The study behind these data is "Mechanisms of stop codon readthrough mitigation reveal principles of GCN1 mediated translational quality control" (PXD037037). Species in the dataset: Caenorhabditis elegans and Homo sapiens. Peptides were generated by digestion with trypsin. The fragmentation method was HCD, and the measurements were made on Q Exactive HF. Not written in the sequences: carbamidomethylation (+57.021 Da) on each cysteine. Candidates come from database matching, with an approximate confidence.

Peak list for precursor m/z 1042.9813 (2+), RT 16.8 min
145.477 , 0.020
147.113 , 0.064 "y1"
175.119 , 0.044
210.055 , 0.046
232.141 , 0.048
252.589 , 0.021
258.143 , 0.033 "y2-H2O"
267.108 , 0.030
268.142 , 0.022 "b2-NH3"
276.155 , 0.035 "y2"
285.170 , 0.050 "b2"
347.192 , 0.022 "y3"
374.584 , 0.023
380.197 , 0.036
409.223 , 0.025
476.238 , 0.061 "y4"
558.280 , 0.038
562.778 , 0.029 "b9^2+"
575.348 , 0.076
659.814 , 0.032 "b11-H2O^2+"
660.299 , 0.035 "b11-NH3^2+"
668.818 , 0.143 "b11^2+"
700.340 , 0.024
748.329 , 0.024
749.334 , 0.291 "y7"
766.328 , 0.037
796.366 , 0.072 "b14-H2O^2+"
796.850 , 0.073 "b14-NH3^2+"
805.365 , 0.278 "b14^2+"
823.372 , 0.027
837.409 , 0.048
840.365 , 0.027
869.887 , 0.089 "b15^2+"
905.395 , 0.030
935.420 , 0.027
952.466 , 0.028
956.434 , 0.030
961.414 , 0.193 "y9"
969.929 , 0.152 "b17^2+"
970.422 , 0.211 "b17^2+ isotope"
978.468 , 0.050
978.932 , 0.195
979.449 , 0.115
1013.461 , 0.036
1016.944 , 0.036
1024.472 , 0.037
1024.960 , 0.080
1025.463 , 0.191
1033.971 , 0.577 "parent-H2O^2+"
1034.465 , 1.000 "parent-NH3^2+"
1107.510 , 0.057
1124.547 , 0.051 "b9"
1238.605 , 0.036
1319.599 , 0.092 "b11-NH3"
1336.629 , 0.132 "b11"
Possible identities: {"QRPREEQAEPDGTDEAEK": "90%"}
PTMs: none
Chemical formula: C83H133N27O36
Precursor mass error: +3.5 ppm
Matched intensity: 71%
Backbone bonds with an ion: 7 of 17
Protein match: Myosin-4 (unc-54, P02566)
Location: 364-381
Protein's organism: Caenorhabditis elegans
Stretches of unproven order: Q1-R2, P3-E9, P10-D11, G12-D14